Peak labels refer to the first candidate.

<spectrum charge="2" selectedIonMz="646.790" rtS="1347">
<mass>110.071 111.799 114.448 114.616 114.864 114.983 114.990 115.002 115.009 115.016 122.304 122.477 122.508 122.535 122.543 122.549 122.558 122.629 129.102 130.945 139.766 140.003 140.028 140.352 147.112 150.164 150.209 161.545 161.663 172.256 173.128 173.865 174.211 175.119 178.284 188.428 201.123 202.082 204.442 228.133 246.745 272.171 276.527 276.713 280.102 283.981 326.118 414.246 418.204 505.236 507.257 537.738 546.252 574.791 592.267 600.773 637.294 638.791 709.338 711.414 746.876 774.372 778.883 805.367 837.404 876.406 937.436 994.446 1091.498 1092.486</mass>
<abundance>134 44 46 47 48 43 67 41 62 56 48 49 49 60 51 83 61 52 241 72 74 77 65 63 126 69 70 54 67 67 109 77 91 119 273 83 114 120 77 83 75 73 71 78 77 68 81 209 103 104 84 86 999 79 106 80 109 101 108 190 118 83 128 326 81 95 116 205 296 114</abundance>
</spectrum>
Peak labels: 147.11 (y1); 507.26 (y4); 709.34 (y6); 937.44 (y8); 994.45 (y9); 1091.50 (y10); 546.25 (y10++); 202.08 (b2); 129.10 (y1-H2O); 805.37 (y7-H2O); 537.74 (y10-NH3++)
Possible sequences:
  SNPGNNMAC[Carbamidomethyl]ISK - firm
Modifications: carbamidomethylation on C9
Theoretical neutral mass: 1291.5649 Da
Bond coverage: 6 of 11
Protein: Mitotic checkpoint serine/threonine-protein kinase BUB1 (BUB1, O43683)
Position in protein: 176-187
Taxon: Homo sapiens

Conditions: The material is from Homo sapiens. The study asks how the lysosomal protein TMEM55B coordinates cellular responses to oxidative stress. GFP-tagged TMEM55B (wild type or the PPXY-motif mutant P66A) was immunoprecipitated from U2OS cells treated with or without sodium arsenite, and the interactors and ubiquitination sites of TMEM55B were identified by mass spectrometry. Recorded for this sample: strain: U2OS; material: cells; genotype: overexpression of TMEM55B-GFP; extract: GFP immunoprecipitation, gel bands. Digestion protease: trypsin. Recorded with HCD fragmentation (instrument: Orbitrap Fusion Lumos).